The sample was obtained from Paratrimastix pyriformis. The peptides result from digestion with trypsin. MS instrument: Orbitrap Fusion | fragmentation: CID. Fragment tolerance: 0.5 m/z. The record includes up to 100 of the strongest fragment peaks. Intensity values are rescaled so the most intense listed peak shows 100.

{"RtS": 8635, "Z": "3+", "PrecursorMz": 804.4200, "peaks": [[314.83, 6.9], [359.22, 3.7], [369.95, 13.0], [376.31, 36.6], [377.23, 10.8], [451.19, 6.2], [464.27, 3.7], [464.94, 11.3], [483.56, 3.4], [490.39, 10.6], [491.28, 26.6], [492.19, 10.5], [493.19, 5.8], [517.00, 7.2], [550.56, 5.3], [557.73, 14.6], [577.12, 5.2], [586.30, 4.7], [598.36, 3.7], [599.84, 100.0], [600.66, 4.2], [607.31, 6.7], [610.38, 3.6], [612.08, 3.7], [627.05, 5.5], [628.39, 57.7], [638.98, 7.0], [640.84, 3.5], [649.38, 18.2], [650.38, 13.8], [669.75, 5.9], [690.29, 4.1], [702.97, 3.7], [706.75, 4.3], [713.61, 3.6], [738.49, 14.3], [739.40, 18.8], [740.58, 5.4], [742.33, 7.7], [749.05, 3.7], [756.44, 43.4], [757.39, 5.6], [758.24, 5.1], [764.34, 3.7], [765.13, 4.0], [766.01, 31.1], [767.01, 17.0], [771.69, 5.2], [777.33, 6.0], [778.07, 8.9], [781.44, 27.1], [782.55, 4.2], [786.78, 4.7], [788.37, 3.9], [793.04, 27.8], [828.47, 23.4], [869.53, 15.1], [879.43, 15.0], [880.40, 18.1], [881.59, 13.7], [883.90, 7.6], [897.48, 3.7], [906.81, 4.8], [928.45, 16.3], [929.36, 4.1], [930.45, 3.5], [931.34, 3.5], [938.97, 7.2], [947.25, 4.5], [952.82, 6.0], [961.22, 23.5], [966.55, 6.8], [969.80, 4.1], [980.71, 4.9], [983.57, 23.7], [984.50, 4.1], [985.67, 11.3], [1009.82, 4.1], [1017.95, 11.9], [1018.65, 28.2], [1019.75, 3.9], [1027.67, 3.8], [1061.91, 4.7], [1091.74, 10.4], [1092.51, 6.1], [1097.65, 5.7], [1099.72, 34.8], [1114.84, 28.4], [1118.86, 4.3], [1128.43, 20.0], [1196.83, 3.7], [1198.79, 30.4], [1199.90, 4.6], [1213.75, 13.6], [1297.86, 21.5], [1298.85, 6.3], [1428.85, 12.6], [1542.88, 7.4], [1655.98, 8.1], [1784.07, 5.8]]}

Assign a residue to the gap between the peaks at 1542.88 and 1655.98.
The spacing comes out at 113.10. That corresponds to leucine or isoleucine (L/I), residue mass 113.08.

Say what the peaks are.
376.31 y1 +K(+229.16), 491.28 y2 +D, 628.39 y3 +H, 314.83 y3(2+), 756.44 y4 +Q, 869.53 y5 +I, 983.57 y6 +N, 557.73 y7(2+) +M, 1213.75 y8 +V, 607.31 y8(2+), 1017.95 y15(2+), 490.39 b2 +(+229.16)-FI, 781.44 b4 +C(+57.02)M, 928.45 b5 +F, 464.94 b5(2+), 1099.72 b7 +GN, 1198.79 b8 +V, 599.84 b8(2+), 649.38 b9(2+) +V, 1428.85 b10 +M, 1542.88 b11 +N, 1655.98 b12 +I, 828.47 b12(2+), 1784.07 b13 +Q, 961.22 b14(2+) +H, 1018.65 b15(2+) +D, 610.38 y3-H2O, 738.49 y4-H2O, 739.40 y4-NH3, 966.55 y6-NH3, 1097.65 y7-NH3, 598.36 y8-H2O(2+), 492.19 y2 13C, 740.58 y4-NH3 13C, 757.39 y4 13C, 782.55 b4 13C, 929.36 b5 13C, 984.50 y6 13C, 1199.90 b8 13C

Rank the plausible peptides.
(+229.16)-FIC(+57.02)MFGNVVMNIQHDK(+229.16) (prob. 0.99)

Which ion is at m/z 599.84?
The peak at m/z 599.84 is the ion b8(2+), which here means the first 8 residues (FICMFGNV), charge 2+.

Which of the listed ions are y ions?
y1, y2, y3, y4, y5, y6, y7, y8 and y15.

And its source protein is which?
Pyruvate, phosphate dikinase (PPDK, A0SNX6), residues 131 to 146.

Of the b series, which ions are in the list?
b2, b4, b5, b7, b8, b9, b10, b11, b12, b13, b14 and b15.